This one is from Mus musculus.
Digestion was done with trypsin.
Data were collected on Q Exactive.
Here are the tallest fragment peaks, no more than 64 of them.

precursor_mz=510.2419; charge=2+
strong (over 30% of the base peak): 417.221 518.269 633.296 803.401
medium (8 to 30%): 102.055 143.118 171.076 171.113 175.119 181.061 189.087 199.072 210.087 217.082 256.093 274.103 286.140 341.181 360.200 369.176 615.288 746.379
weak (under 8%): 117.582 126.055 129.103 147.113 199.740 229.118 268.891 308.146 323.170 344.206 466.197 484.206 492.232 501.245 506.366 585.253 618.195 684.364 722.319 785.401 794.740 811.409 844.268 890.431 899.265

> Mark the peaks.
y1 175.119, y3 360.200, y4 417.221, y5 518.269, y6 633.296, y7 746.379, y8 803.401, y9 890.431, b2 217.082, b3 274.103, y6-H2O 615.288, y6-H2O^2 308.146, b2-H2O 199.072, b3-H2O 256.093, b4-H2O 369.176, b5-H2O 484.206, b6-H2O 585.253, a1 102.055, a2 189.087, int(GL-CO) 143.118, int(GL) 171.113, int(LD) 229.118, int(GLD) 286.140

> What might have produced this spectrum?
#1 ESGLDTGGQR: 99%

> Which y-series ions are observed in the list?
y1, y3, y4, y5, y6, y7, y8 and y9.

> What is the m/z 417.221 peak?
For m/z 417.221, the assignment is y4: the last 4 residues (GGQR), charge 1+.